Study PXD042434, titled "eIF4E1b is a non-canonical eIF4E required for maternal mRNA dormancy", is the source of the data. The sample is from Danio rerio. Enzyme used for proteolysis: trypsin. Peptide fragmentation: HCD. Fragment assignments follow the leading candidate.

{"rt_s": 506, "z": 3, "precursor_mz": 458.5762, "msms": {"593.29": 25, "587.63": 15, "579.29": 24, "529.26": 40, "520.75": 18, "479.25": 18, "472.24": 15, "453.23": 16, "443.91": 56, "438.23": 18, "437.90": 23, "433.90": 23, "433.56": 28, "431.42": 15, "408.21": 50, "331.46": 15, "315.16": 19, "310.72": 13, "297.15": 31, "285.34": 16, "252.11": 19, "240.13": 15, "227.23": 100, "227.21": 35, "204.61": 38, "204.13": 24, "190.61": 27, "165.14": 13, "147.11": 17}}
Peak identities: 147.11 y1+ | 204.13 y2+ | 408.21 b3+ | 204.61 b3++ | 479.25 b4+ | 240.13 b4++ | 593.29 b5+ | 297.15 b5++ | 472.24 b8++ | 529.26 b9++ | 520.75 b9-NH3++
Assignment: RNHANVNHNIGK
How sure: 0.99
Modified residues: none
Elemental formula: C56H92N24O17
Calculated mass: 1372.7072 Da
Precursor error: -0.3 ppm
Intensity explained: 38%
Cleavages seen: 7 of 11
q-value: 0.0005
Protein match: Uncharacterized protein znf106b (znf106b, A0A8M1RTB6)
Protein positions: 18-29
Neutral mass: 1372.707 Da
Order taken from the database: R1-H3, V6-H8